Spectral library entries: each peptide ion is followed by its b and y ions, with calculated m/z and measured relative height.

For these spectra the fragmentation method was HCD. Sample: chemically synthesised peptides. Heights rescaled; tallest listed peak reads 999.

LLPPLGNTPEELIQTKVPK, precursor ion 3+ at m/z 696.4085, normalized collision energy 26
[227.175, 214] "b2";
[244.166, 214] "y2";
[700.435, 143] "y6";
[882.499, 357] "y16++";
[931.025, 999] "y17++"

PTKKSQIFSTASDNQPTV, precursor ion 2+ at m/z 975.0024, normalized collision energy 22
[199.108, 60] "b2";
[219.134, 50] "y2";
[316.187, 579] "y3";
[444.245, 60] "y4";
[455.298, 40] "b4";
[558.288, 160] "y5";
[670.388, 70] "b6";
[760.347, 60] "y7";
[783.472, 200] "b7";
[817.413, 999] "b15++";
[831.384, 80] "y8";
[865.939, 120] "b16++";
[875.952, 50] "y16++";
[916.463, 340] "b17++";
[930.541, 200] "b8";
[932.432, 60] "y9";
[1017.573, 70] "b9";
[1019.464, 120] "y10";
[1118.620, 80] "b10";
[1166.532, 120] "y11";
[1189.658, 100] "b11";
[1391.717, 150] "b13";
[1633.818, 220] "b15"

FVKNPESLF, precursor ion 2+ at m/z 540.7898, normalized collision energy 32
[166.086, 999] "y1";
[247.144, 739] "b2";
[279.170, 170] "y2";
[401.708, 140] "b7++";
[489.282, 290] "b4";
[592.298, 250] "y5";
[802.409, 370] "b7";
[834.436, 559] "y7"

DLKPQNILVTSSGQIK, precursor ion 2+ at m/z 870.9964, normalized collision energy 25
[147.113, 24] "y1";
[260.197, 48] "y2";
[357.213, 71] "b3";
[532.309, 24] "y5";
[619.341, 71] "y6";
[692.893, 404] "y13++";
[720.389, 190] "y7";
[756.941, 333] "y14++";
[809.452, 71] "b7";
[813.483, 333] "y15++";
[819.457, 119] "y8";
[922.536, 48] "b8";
[932.541, 214] "y9";
[1021.604, 71] "b9";
[1045.625, 71] "y10";
[1159.668, 95] "y11";
[1287.727, 24] "y12";
[1384.779, 999] "y13";
[1481.796, 48] "b14"

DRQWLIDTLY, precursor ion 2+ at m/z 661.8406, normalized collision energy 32
[182.081, 579] "y1";
[272.135, 100] "b2";
[295.165, 290] "y2";
[350.182, 130] "b5++";
[400.194, 170] "b3";
[406.724, 90] "b6++";
[514.762, 200] "b8++";
[571.304, 70] "b9++";
[586.273, 310] "b4";
[699.357, 999] "b5";
[812.441, 779] "b6";
[927.468, 849] "b7";
[1028.516, 879] "b8";
[1141.600, 290] "b9"

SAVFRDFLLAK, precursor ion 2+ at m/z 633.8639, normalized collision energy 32
[147.113, 749] "y1";
[159.076, 120] "b2";
[218.150, 999] "y2";
[258.145, 80] "b3";
[331.234, 280] "y3";
[412.208, 50] "b7++";
[444.318, 50] "y4";
[468.751, 70] "b8++";
[505.295, 20] "y8++";
[525.293, 20] "b9++";
[554.829, 70] "y9++";
[561.314, 60] "b5";
[590.348, 30] "y10++";
[591.386, 90] "y5";
[676.341, 210] "b6";
[706.413, 30] "y6";
[823.410, 360] "b7";
[862.515, 20] "y7";
[936.494, 929] "b8";
[1009.583, 80] "y8";
[1049.578, 639] "b9";
[1108.651, 40] "y9";
[1120.615, 390] "b10"

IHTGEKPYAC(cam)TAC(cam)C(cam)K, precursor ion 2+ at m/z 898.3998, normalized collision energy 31
[251.150, 837] "b2";
[307.143, 243] "y2";
[352.198, 270] "b3";
[467.174, 243] "y3";
[639.259, 81] "y5";
[666.357, 243] "b6";
[773.328, 351] "y13++";
[799.290, 135] "y6";
[841.858, 432] "y14++";
[870.327, 162] "y7";
[997.510, 81] "b9";
[1033.390, 54] "y8";
[1130.443, 999] "y9";
[1157.541, 54] "b10";
[1258.538, 216] "y10";
[1329.626, 81] "b12";
[1444.602, 324] "y12";
[1489.656, 81] "b13";
[1545.649, 459] "y13"

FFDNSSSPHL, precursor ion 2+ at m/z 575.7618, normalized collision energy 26
[269.161, 70] "y2";
[295.144, 240] "b2";
[366.214, 200] "y3";
[410.171, 120] "b3";
[453.246, 70] "y4";
[502.228, 60] "y9++";
[510.215, 30] "b9++";
[524.214, 30] "b4";
[540.278, 170] "y5";
[611.246, 30] "b5";
[627.310, 170] "y6";
[741.353, 240] "y7";
[856.380, 999] "y8";
[1003.448, 190] "y9"

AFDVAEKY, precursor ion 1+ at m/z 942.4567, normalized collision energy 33
[182.081, 30] "y1";
[219.113, 160] "b2";
[310.176, 360] "y2";
[334.140, 999] "b3";
[433.208, 300] "b4";
[439.219, 130] "y3";
[504.245, 210] "b5";
[510.256, 200] "y4";
[609.324, 120] "y5";
[633.288, 80] "b6";
[724.351, 40] "y6"

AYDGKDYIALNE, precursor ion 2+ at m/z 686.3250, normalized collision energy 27
[148.060, 170] "y1";
[235.108, 200] "b2";
[262.103, 969] "y2";
[350.135, 60] "b3";
[375.187, 170] "y3";
[446.225, 120] "y4";
[463.716, 40] "b8++";
[499.235, 140] "b9++";
[535.251, 70] "b5";
[555.777, 40] "b10++";
[559.309, 30] "y5";
[612.798, 20] "b11++";
[650.278, 80] "b6";
[813.341, 230] "b7";
[926.425, 599] "b8";
[997.463, 999] "b9";
[1022.515, 50] "y9";
[1110.547, 679] "b10";
[1137.542, 220] "y10";
[1224.589, 30] "b11"

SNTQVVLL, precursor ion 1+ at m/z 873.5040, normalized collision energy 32
[202.082, 370] "b2";
[245.186, 70] "y2";
[303.130, 370] "b3";
[431.188, 579] "b4";
[530.257, 999] "b5";
[629.325, 320] "b6";
[742.409, 70] "b7"

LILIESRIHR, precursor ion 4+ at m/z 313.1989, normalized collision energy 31
[175.119, 999] "y1";
[227.175, 360] "b2";
[312.178, 180] "y2";
[334.701, 659] "y5++";
[340.259, 80] "b3";
[399.222, 599] "y6++";
[425.262, 180] "y3";
[455.764, 659] "y7++";
[512.307, 280] "y8++"